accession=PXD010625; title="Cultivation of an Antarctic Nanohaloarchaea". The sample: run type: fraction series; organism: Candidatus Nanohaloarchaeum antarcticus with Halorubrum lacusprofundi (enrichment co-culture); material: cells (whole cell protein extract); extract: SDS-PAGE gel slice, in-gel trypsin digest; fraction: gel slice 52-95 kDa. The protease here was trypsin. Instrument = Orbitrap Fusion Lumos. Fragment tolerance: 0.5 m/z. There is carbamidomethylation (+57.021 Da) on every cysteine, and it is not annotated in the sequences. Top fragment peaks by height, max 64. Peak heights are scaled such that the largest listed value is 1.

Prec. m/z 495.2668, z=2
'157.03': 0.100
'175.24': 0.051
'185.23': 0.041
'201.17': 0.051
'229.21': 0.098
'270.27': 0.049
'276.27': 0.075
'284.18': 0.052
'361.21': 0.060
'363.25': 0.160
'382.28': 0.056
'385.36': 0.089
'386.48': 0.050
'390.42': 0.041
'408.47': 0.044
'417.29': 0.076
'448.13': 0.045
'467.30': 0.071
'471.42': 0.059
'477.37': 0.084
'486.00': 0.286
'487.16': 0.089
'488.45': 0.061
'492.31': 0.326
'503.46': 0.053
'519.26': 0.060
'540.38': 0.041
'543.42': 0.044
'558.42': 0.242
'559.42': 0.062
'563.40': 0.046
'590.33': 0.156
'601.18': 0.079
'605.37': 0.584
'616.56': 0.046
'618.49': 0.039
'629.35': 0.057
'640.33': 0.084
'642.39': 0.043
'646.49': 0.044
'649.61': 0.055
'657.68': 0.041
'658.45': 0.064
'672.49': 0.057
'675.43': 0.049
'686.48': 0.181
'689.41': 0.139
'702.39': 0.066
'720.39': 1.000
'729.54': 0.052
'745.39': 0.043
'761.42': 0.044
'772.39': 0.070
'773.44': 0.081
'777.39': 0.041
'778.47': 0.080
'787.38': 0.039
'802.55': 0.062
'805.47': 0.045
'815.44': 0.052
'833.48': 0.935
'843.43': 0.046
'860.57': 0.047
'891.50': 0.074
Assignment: GVLDLESTR
Probability: 99%
Precursor error: +0.1 ppm
Intensity explained: 49%
Bonds covered: 7 of 8
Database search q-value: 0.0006
Order taken from the database: G1-V2
Ion assignments: 175.24 y1 | 276.27 y2 | 363.25 y3 | 492.31 y4 | 605.37 y5 | 720.39 y6 | 833.48 y7 | 417.29 y7(2+) | 157.03 b2 | 270.27 b3 | 385.36 b4 | 702.39 y6-H2O